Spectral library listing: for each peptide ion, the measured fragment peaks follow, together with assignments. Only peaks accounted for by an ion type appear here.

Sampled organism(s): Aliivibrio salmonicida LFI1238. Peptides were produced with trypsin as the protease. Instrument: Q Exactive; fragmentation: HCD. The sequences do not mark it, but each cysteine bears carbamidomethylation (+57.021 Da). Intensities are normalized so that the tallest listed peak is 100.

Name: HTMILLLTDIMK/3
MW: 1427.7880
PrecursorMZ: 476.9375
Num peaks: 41
104.053 10 imm. M
110.072 79 imm. H
129.102 43 y1-H2O
130.086 20 y1-NH3
147.113 46 y1
187.144 19 int LT-CO
197.128 10 int LT-H2O
199.180 29 int IL-CO
201.123 20 int DI-CO
215.139 12 int LT
217.082 16 int TD
217.137 10 int MI-CO
221.103 8 b2-H2O
227.175 11 int IL
229.118 11 int DI
233.095 7 int TM
239.114 69 b2
245.131 7 int MI
260.142 7 y2-H2O
278.153 49 y2
312.155 23 int LTD-H2O
330.166 58 int LTD
346.179 9 int TMI
352.143 10 b3-H2O
370.154 38 b3
391.237 23 y3
443.250 18 int LLTD
455.243 24 a4
461.204 6 int TDIM
465.228 15 b4-H2O
483.238 100 b4
506.263 20 y4
568.327 13 a5
578.312 23 b5-H2O
596.322 64 b5
607.312 69 y5
691.396 8 b6-H2O
702.387 7 y6-H2O
709.405 19 b6
720.395 51 y6
833.479 19 y7
Certainty: 99%